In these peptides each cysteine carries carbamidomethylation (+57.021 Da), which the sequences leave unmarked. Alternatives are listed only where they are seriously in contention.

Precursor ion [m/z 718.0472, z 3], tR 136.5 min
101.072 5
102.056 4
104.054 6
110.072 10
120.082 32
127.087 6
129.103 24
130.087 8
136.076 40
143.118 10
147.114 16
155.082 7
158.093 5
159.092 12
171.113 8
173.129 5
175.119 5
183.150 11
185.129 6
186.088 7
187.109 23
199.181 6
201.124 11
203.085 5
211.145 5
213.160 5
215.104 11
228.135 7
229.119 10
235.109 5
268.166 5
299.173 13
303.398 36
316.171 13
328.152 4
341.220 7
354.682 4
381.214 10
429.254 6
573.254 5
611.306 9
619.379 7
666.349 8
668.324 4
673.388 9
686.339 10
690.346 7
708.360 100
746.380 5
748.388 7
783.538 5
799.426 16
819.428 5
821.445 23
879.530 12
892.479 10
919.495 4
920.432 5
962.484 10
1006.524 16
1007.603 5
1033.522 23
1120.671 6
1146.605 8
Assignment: DVDDKIIYALNALPTESFK (prob. 99%)
Formula: C98H154N22O32; Calculated mass: 2151.1100 Da; Explained intensity: 66%; Cleavages seen: 13 of 18; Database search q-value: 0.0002; Precursor neutral mass: 2151.120 Da; Stretches of unproven order: D1-V2, D3-K5, T15-E16, S17-F18
Peak labels:
102.056 immonium E
120.082 immonium F
129.103 y1-H2O
130.087 y1-NH3
136.076 immonium Y
147.114 y1
158.093 internal-NA-CO
183.150 internal-LP-CO
185.129 internal-AL
186.088 internal-NA
187.109 a2
211.145 internal-LP
215.104 b2
228.135 internal-LN
235.109 internal-YA
299.173 internal-ALN
328.152 internal-PTE
354.682 y6^2
381.214 y3
573.254 b5
611.306 y5
666.349 b12^2
668.324 b6-H2O
686.339 b6
690.346 y6-H2O
708.360 y6
799.426 b7
821.445 y7
892.479 y8
962.484 b8
1006.524 y9
1033.522 b9
1146.605 b10

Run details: This sample is of Drosophila melanogaster origin. The protease here was trypsin. Fragmentation used: HCD.